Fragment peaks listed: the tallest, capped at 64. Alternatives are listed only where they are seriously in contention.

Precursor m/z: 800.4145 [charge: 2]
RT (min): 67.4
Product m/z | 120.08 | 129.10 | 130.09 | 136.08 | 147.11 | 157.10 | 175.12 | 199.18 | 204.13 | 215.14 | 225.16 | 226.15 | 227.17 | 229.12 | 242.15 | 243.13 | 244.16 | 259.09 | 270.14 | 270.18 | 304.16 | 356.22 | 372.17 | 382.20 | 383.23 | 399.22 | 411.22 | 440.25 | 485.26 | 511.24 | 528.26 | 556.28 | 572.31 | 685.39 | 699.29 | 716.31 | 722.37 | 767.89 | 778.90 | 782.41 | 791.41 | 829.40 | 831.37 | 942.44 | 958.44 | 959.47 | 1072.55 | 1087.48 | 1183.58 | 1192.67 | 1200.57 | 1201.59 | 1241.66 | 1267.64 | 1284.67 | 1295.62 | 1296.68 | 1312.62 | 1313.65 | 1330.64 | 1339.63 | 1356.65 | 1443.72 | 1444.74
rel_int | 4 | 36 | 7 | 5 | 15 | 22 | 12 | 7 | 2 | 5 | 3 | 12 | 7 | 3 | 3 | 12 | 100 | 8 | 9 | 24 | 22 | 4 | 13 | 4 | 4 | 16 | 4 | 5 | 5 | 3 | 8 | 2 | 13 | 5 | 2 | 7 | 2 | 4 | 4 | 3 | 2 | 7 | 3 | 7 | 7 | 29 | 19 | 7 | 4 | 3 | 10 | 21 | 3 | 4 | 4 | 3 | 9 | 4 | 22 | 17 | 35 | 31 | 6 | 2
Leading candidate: (carb)-LLEEIC(cam)NLGRDPK
Conf.: confident
Molecular formula: C67H114N20O23S | Share of listed intensity explained: 70% | Observed mass: 1598.814 Da
Assigned peaks: 129.10 = a1 | 130.09 = y1-NH3 | 147.11 = y1 | 157.10 = b1 | 215.14 = int(LE-CO) | 226.15 = y2-H2O | 243.13 = int(LE) | 244.16 = y2 | 259.09 = int(EE) | 270.18 = b2 | 372.17 = int(LEE) | 399.22 = b3 | 485.26 = int(LEEI) | 528.26 = b4 | 572.31 = y5 | 685.39 = y6 | 722.37 = y12²⁺ | 782.41 = y7-NH3 | 942.44 = y8-NH3 | 959.47 = y8 | 1072.55 = y9 | 1183.58 = y10-H2O | 1201.59 = y10 | 1312.62 = y11-H2O | 1330.64 = y11 | 1339.63 = b11-NH3 | 1356.65 = b11 | 1443.72 = y12

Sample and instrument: The sample analysed here came from Homo sapiens. The sample: clinical group: histologically normal; time: fetal; material: heart; extract: basic reversed-phase peptide fractionation; method: basic reversed-phase fractionation, LTQ Orbitrap Elite; fraction: 28. The digestion used trypsin. Fragmentation technique: HCD.